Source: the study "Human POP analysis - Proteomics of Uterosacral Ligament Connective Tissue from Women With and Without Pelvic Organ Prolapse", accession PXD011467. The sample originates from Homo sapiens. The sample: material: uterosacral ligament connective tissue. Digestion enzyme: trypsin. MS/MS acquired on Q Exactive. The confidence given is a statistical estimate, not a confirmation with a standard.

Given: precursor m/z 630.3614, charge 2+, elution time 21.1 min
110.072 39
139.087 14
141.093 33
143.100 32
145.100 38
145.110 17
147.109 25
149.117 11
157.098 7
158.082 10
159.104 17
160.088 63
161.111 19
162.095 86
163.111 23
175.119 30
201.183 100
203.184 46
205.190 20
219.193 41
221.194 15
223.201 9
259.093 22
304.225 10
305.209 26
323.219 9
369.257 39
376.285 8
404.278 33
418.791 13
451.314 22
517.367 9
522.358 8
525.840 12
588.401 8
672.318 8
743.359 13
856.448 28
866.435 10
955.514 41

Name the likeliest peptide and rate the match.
{"(itraq8)-VIAHTQMR": "98%"}

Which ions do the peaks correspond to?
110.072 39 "H immonium"
139.087 14 "unassigned"
141.093 33 "unassigned"
143.100 32 "unassigned"
145.100 38 "unassigned"
145.110 17 "unassigned"
147.109 25 "unassigned"
149.117 11 "unassigned"
157.098 7 "unassigned"
158.082 10 "unassigned"
159.104 17 "unassigned"
160.088 63 "unassigned"
161.111 19 "unassigned"
162.095 86 "unassigned"
163.111 23 "unassigned"
175.119 30 "y1"
201.183 100 "unassigned"
203.184 46 "unassigned"
205.190 20 "unassigned"
219.193 41 "unassigned"
221.194 15 "unassigned"
223.201 9 "unassigned"
259.093 22 "unassigned"
304.225 10 "unassigned"
305.209 26 "unassigned"
323.219 9 "unassigned"
369.257 39 "unassigned"
376.285 8 "a1"
404.278 33 "b1"
418.791 13 "unassigned"
451.314 22 "unassigned"
517.367 9 "b2"
522.358 8 "unassigned"
525.840 12 "unassigned"
588.401 8 "b3"
672.318 8 "y5"
743.359 13 "y6"
856.448 28 "y7"
866.435 10 "unassigned"
955.514 41 "unassigned"